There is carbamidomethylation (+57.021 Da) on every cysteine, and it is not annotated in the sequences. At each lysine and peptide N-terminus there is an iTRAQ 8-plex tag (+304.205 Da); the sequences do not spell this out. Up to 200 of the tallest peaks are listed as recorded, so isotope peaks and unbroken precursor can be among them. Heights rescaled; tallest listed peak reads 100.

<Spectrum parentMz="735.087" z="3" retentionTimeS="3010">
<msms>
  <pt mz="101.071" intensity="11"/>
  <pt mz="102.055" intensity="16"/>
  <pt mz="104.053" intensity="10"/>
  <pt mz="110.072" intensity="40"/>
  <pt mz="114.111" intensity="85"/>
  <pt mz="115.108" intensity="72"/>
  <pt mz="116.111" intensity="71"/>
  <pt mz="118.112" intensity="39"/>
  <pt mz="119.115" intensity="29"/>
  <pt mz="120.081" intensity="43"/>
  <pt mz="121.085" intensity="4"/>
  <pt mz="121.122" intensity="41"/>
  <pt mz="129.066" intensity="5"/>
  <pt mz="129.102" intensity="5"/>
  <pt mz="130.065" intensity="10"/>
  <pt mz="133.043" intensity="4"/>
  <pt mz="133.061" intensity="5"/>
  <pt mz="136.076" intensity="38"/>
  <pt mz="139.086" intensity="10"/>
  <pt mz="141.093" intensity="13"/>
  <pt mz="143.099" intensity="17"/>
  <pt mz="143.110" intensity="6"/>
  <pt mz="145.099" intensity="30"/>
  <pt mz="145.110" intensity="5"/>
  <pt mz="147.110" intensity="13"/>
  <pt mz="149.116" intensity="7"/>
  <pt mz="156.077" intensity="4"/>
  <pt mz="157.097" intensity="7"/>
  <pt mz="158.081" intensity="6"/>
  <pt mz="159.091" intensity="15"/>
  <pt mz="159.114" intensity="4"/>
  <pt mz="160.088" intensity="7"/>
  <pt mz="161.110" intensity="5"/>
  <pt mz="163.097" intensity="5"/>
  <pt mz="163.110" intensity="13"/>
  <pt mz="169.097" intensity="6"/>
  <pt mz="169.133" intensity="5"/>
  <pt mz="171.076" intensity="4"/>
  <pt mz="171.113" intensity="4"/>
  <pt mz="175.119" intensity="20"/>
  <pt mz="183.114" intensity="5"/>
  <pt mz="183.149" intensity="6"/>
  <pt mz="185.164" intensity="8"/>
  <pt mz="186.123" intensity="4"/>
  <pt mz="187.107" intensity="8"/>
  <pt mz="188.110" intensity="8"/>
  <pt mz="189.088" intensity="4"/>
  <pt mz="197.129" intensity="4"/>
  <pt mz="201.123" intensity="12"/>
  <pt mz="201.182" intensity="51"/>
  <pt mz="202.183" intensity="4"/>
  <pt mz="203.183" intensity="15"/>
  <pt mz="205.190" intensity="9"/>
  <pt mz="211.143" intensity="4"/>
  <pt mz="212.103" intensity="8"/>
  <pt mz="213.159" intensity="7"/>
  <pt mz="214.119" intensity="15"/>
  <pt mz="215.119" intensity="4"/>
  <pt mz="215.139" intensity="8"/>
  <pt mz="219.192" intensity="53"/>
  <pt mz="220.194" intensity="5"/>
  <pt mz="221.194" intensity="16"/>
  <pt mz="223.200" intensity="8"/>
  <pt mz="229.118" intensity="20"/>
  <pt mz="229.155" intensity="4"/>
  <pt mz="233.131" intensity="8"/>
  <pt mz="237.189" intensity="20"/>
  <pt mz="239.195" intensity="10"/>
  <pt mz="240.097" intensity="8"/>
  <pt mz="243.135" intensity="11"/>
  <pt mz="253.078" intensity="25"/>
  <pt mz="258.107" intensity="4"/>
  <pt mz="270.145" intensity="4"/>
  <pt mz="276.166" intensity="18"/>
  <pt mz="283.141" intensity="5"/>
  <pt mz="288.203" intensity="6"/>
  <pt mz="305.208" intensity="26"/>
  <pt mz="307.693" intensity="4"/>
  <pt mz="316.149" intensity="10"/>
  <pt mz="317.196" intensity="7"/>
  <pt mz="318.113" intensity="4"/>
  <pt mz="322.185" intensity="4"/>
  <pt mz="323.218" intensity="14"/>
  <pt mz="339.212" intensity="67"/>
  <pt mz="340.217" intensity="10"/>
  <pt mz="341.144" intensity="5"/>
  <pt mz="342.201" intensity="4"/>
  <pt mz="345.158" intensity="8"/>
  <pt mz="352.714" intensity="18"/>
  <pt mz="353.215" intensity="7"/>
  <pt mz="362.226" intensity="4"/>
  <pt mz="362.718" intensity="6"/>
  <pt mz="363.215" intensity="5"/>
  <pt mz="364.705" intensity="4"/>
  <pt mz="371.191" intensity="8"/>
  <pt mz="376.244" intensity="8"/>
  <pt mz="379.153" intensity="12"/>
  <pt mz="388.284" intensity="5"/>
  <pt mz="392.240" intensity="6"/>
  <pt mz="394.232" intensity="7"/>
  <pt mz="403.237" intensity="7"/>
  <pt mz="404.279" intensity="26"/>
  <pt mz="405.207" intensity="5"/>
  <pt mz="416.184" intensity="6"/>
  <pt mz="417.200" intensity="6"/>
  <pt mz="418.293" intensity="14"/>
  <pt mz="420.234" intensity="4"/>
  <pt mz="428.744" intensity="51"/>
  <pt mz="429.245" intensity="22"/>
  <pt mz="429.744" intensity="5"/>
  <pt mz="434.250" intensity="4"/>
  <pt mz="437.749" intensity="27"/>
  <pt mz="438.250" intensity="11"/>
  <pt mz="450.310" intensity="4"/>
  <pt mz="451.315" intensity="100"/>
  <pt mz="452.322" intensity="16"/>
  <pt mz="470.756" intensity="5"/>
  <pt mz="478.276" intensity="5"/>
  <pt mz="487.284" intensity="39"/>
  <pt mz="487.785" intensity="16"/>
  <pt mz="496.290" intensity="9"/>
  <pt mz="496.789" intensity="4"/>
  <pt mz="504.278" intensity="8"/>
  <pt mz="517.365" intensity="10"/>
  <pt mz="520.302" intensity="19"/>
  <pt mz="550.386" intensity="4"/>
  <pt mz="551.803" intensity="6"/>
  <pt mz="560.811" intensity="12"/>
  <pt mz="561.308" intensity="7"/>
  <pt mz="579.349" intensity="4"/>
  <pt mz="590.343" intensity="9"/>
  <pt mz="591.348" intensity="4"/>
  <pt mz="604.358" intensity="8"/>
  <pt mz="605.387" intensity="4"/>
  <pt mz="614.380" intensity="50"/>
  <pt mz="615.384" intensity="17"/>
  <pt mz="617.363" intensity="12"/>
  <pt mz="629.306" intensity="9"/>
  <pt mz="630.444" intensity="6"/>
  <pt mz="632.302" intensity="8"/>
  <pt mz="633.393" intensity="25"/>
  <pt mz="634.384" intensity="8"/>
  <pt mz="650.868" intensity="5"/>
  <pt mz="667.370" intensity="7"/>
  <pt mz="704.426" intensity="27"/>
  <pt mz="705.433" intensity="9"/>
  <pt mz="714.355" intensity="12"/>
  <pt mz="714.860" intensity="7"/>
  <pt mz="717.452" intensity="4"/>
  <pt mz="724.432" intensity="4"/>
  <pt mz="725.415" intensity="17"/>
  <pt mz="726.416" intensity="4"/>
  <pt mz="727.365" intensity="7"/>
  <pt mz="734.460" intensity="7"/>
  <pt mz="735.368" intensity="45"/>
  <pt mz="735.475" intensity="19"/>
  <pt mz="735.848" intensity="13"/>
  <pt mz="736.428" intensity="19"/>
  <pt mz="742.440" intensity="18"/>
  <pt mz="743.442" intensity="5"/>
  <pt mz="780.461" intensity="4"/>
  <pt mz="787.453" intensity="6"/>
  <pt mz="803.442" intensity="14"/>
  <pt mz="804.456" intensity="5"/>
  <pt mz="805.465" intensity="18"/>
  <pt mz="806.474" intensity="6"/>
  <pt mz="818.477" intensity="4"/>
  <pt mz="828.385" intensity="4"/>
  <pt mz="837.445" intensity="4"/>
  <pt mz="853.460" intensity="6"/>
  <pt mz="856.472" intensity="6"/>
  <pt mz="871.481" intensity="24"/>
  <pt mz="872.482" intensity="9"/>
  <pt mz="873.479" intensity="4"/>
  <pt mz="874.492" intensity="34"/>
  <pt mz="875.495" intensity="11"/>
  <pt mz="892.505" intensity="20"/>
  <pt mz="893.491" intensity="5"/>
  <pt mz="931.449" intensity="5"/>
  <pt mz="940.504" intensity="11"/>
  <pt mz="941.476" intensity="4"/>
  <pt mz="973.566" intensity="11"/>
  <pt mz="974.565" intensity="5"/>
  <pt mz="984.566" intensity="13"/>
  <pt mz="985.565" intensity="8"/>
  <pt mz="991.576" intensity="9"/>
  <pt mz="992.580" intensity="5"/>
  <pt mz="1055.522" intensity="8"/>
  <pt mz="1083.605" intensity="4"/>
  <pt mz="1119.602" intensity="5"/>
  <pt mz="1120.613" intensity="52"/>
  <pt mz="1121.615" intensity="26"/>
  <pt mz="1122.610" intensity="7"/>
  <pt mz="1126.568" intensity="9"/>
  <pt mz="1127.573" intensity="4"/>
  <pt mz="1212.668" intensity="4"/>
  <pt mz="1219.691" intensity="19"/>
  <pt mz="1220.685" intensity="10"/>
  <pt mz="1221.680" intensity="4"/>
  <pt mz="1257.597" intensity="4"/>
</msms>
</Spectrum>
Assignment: SQIATSVEVLEQYK [0.99]
Modifications: only the fixed ones; Backbone bonds with an ion: 13 of 13; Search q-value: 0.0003; Measured neutral mass: 2202.239 Da; Order not shown by the fragments: none
Fragment assignments: 101.071 -> Imm-Q; 102.055 -> Imm-E; 114.111 -> reporter ion; 115.108 -> reporter ion; 116.111 -> reporter ion; 118.112 -> reporter ion; 119.115 -> reporter ion; 121.122 -> reporter ion; 136.076 -> Imm-Y; 307.693 -> y2++; 316.149 -> int(SVE); 342.201 -> int(EVL); 371.191 -> int(LEQ); 392.240 -> b1; 417.200 -> int(TSVE); 451.315 -> y1; 452.322 -> y1 M+1; 520.302 -> b2; 605.387 -> a3; 614.380 -> y2; 615.384 -> y2 M+1; 633.393 -> b3; 704.426 -> b4; 705.433 -> b4 M+1; 724.432 -> y3-H2O; 725.415 -> y3-NH3; 726.416 -> y3-NH3 M+1; 742.440 -> y3; 743.442 -> y3 M+1; 787.453 -> b5-H2O; 805.465 -> b5; 806.474 -> b5 M+1; 853.460 -> y4-H2O; 871.481 -> y4; 872.482 -> y4 M+1; 873.479 -> y4 M+2; 874.492 -> b6-H2O; 875.495 -> b6-H2O M+1; 892.505 -> b6; 973.566 -> b7-H2O; 974.565 -> b7-H2O M+1; 984.566 -> y5; 985.565 -> y5 M+1; 991.576 -> b7; 992.580 -> b7 M+1; 1120.613 -> b8; 1121.615 -> b8 M+1; 1122.610 -> b8 M+2; 1212.668 -> y7; 1219.691 -> b9; 1220.685 -> b9 M+1; 1221.680 -> b9 M+2

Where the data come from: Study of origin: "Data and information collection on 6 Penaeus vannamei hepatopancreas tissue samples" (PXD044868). This one is from Penaeus vannamei. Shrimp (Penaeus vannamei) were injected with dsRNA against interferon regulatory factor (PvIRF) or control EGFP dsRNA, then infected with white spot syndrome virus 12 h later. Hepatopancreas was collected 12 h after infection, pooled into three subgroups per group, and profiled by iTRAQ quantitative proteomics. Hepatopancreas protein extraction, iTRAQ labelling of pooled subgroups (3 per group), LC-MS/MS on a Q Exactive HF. Conditions of this sample: material: hepatopancreas; treatment: white spot syndrome virus infection; time: 12 h post infection. For digestion, trypsin was used. Tandem mass spectra were obtained on Q Exactive HF.